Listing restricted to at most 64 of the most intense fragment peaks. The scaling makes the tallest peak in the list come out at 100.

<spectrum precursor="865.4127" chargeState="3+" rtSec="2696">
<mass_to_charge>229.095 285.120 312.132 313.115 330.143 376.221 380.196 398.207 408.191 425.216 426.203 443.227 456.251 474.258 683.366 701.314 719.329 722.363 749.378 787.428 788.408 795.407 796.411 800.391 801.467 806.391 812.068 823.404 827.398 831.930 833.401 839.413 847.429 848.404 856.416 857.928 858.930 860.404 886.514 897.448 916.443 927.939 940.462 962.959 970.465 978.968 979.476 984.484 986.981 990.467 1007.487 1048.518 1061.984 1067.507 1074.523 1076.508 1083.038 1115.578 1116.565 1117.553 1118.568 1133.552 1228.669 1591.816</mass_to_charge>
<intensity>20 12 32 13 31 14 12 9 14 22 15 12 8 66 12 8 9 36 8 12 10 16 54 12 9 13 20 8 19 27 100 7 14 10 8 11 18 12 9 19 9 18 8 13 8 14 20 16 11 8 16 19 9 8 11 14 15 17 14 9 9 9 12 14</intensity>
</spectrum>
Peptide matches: not identified
Observed mass: 2593.216 Da

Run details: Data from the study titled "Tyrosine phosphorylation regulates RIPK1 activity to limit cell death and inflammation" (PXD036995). This sample is of Homo sapiens origin. The sample: strain: HEK293T; material: cells; genotype: overexpression of Flag-tagged human RIPK1; treatment: anti-Flag pull-down of Flag-RIPK1; extract: anti-Flag immunoprecipitate, in-gel tryptic digest. Digest: trypsin. The measurements used Orbitrap Fusion as the mass spectrometer and HCD for fragmentation.